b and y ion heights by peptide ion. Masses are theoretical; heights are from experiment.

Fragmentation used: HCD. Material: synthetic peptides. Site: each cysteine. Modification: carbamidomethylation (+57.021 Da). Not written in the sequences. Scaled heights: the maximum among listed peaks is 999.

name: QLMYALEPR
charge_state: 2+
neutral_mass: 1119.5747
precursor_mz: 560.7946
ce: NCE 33
Mz: [175.119,242.150,272.172,373.190,374.703,401.214,514.298,585.336,748.399,879.439,992.523]
h: [290,180,729,80,40,110,340,589,779,999,110]
assignment: ["y1+","b2+","y2+","b3+","y6++","y3+","y4+","y5+","y6+","y7+","y8+"]

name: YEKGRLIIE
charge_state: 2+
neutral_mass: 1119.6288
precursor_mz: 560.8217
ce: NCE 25
Mz: [148.060,261.145,293.113,374.211,414.769,421.208,430.753,479.290,487.295,700.435,747.415,828.530,860.499,957.573,973.583]
h: [250,340,320,20,589,20,340,180,999,380,50,529,430,80,130]
assignment: ["y1+","y2+","b2+","b6++","y7++","b3+","b7++","y8++","b8++","y6+","b6+","y7+","b7+","y8+","b8+"]

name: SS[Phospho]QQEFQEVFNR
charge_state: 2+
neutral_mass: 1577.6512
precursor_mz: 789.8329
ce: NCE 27
Mz: [175.119,255.038,289.162,436.230,511.155,535.299,598.788,640.197,662.818,664.341,792.400,939.468,1044.367,1068.511,1143.435,1196.569,1404.547]
h: [140,10,340,999,40,480,40,50,20,619,749,969,20,829,20,420,20]
assignment: ["y1+","b2+","y2+","y3+","b4+","y4+","y9++","b5+","y10++","y5+","y6+","y7+","b8+","y8+","b9+","y9+","b11+"]

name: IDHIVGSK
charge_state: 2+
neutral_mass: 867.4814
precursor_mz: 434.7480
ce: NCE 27
Mz: [147.113,229.118,234.145,291.166,320.692,366.177,378.206,390.235,479.261,503.319,578.330,635.351,640.378,722.383,755.405]
h: [170,120,40,160,999,310,609,260,110,280,60,40,320,50,440]
assignment: ["y1+","b2+","y2+","y3+","y6++","b3+","y7++","y4+","b4+","y5+","b5+","b6+","y6+","b7+","y7+"]

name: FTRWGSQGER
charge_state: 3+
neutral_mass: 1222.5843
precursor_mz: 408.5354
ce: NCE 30
Mz: [175.119,249.123,304.162,361.183,405.224,488.241,489.242,538.765,576.274,591.304,633.295,648.325,735.357,819.374]
h: [170,30,30,310,50,280,140,999,50,10,70,60,60,80]
assignment: ["y1+","b2+","y2+","y3+","b3+","y8++","y4+","y9++","y5+","b4+","y6+","b5+","b6+","y7+"]

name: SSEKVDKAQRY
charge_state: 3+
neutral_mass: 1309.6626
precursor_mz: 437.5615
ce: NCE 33
Mz: [175.071,182.081,333.190,338.182,390.704,440.238,466.241,504.285,531.277,537.278,568.807,612.323,646.304,665.373,780.400,879.468]
h: [220,420,110,100,160,310,559,769,180,999,320,599,120,410,629,450]
assignment: ["b2+","y1+","y5++","y2+","y6++","y7++","y3+","y8++","b5+","y4+","y9++","y10++","b6+","y5+","y6+","y7+"]

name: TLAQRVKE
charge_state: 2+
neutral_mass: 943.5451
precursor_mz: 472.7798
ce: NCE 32
Mz: [148.060,215.139,276.155,286.176,365.714,422.256,531.325,570.336,659.383,669.404,730.421,797.499,843.505]
h: [40,210,50,20,90,110,50,40,160,40,999,30,50]
assignment: ["y1+","b2+","y2+","b3+","y6++","y7++","y4+","b5+","y5+","b6+","y6+","b7+","y7+"]

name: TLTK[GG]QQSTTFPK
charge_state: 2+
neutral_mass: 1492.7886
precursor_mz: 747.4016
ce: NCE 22
Mz: [215.139,244.166,316.187,391.234,492.282,558.325,589.812,593.329,640.336,680.361,686.383,696.878,808.420,814.442,901.474,936.479,1002.521,1103.569,1178.616,1250.638,1279.664]
h: [90,430,40,90,40,100,190,30,999,140,70,40,150,40,20,330,30,70,70,310,150]
assignment: ["b2+","y2+","b3+","y3+","y4+","b4+","y9++","y5+","y10++","y6+","b5+","y11++","y7+","b6+","b7+","y8+","b8+","b9+","y9+","b10+","y10+"]

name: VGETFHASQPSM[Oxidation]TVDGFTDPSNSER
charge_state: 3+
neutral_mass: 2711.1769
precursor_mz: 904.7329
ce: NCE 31
Mz: [157.097,175.119,286.140,345.164,391.194,479.225,505.237,555.247,571.267,592.269,644.785,671.315,689.321,695.309,742.352,804.348,829.384,905.396,957.442,1052.464,1054.495,1109.486,1141.527,1224.513,1288.563,1323.581,1424.629]
h: [40,80,20,40,30,20,30,20,30,60,10,110,999,20,100,100,80,310,310,60,20,190,40,290,20,40,30]
assignment: ["b2+","y1+","b3+","y6++","y3+","b9++","y4+","y10++","b11++","y5+","b12++","b6+","y6+","b13++","b7+","y7+","b8+","y8+","b9+","y9+","b10+","y10+","b11+","y11+","b12+","y12+","y13+"]

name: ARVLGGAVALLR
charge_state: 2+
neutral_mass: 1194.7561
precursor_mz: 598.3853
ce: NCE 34
Mz: [175.119,228.146,288.203,313.193,327.214,362.727,398.245,401.287,440.298,454.787,472.324,497.319,562.867,571.393,625.378,642.430,699.451,724.446,756.473,795.484,869.557,908.568,968.625,1021.652]
h: [999,330,80,30,70,120,190,40,40,40,60,20,70,60,120,40,100,140,400,270,320,230,340,190]
assignment: ["y1+","b2+","y2+","b7++","b3+","b8++","b9++","y3+","b4+","b10++","y4+","b5+","y11++","y5+","b7+","y6+","y7+","b8+","y8+","b9+","y9+","b10+","y10+","b11+"]

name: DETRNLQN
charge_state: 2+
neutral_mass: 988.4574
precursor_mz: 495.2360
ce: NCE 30
Mz: [133.061,245.077,365.180,616.269,729.353,745.395,857.411]
h: [919,519,140,200,709,210,999]
assignment: ["y1+","b2+","b6++","b5+","b6+","y6+","b7+"]